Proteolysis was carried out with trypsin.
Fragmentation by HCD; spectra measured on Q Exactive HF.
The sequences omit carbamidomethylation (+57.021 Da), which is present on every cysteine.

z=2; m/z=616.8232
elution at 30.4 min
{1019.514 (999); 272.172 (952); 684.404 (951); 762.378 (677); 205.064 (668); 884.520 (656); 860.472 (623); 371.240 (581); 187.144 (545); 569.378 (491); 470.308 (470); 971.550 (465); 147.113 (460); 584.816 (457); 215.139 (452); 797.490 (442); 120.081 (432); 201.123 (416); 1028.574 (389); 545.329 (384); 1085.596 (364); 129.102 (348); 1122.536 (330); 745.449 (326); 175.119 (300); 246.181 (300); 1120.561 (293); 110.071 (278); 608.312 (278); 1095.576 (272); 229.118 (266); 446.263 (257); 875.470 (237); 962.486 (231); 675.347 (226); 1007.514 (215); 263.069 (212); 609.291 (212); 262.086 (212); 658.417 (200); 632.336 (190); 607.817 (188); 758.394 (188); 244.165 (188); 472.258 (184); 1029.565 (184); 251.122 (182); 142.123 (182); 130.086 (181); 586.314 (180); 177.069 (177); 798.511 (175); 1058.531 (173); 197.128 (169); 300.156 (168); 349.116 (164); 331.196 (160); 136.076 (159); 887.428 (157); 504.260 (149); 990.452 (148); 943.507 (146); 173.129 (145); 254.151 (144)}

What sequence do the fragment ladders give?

Precursor at m/z 616.8232 and 2+, hence neutral mass 1231.632 Da.

y ladder from the C-terminus, baseline water + proton = 19.018:
y1 175.119: +156.101 = R
y2 272.172: +97.053 = P
y3 371.240: +99.068 = V
y4 470.308: +99.068 = V
y5 569.378: +99.070 = V
y6 684.404: +115.026 = D
y7 797.490: +113.086 = L/I
y8 884.520: +87.030 = S
y9 971.550: +87.030 = S
y10 1028.574: +57.024 = G
y11 1085.596: +57.022 = G
How far from the last y ion to MH+? 147.04 = M(+15.99)

b series, N-terminal end first, starting from the mass of a proton (1.007):
b2 205.064: +204.057 = a gap that fits G + M(+15.99) (order open)
b3 262.086: +57.022 = G
b4 349.116: +87.030 = S

The peptide comes out as M(ox)GGSSLDVVVPR, calculated mass 1231.623 Da. Note that the steps do not separate L from I.

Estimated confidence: 90%
Annotation: 175.119 y1, 177.069 a2, 205.064 b2, 262.086 b3, 272.172 y2, 349.116 b4, 371.240 y3, 470.308 y4, 569.378 y5, 584.816 precursor-64^2, 607.817 precursor-18^2, 684.404 y6, 797.490 y7, 884.520 y8, 971.550 y9, 1028.574 y10, 1085.596 y11